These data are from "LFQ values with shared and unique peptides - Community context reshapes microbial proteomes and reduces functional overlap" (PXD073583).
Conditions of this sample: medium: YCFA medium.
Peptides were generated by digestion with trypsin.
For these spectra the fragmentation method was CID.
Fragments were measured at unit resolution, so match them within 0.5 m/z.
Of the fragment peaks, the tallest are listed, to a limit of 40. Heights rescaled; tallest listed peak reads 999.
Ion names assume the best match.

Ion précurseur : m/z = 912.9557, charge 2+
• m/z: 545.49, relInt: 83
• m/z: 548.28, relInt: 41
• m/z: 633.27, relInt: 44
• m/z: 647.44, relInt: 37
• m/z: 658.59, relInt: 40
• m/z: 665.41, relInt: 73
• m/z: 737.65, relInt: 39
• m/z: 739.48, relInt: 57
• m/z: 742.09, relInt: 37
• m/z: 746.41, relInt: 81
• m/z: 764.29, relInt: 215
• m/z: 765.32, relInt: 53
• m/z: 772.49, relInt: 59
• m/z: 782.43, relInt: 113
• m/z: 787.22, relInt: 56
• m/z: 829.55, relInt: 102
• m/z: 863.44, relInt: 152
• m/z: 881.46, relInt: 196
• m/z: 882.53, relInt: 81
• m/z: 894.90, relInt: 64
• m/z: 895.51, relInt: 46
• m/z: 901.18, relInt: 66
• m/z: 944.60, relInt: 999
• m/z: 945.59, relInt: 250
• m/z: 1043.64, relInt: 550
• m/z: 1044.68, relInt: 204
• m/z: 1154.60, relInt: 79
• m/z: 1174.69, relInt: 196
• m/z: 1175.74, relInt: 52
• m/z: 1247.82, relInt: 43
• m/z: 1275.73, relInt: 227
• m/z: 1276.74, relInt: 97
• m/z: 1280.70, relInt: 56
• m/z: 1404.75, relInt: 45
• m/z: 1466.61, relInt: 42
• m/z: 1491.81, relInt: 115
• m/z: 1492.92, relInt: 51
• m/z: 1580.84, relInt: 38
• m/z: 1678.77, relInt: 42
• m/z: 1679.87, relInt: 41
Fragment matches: y5 = 545.49 | y6 = 658.59 | y7 = 772.49 | y8 = 829.55 | y9 = 944.60 | y10 = 1043.64 | y11 = 1174.69 | y12 = 1275.73 | y13 = 1404.75 | y14 = 1491.81 | y14(2+) = 746.41 | b7 = 782.43 | b8 = 881.46 | b12 = 1280.70 | b14 = 1466.61 | b16 = 1678.77 | b6-18 = 633.27 | b7-18 = 764.29 | b8-18 = 863.44 | b7-18 iso1 = 765.32 | b8 iso1 = 882.53 | y9 iso1 = 945.59 | y10 iso1 = 1044.68 | y11 iso1 = 1175.74 | y12 iso1 = 1276.74 | y14 iso1 = 1492.92 | b16 iso1 = 1679.87
Proposed peptides: {"YAVSETMVN(+0.98)GNLGEIVK": 0.98}
Mods: deamidation on N9 | Bonds covered: 12 of 16 | Protein: PmbA protein (SAMN02745229_01035, A0A1M5WJE8) | Species: Butyrivibrio fibrisolvens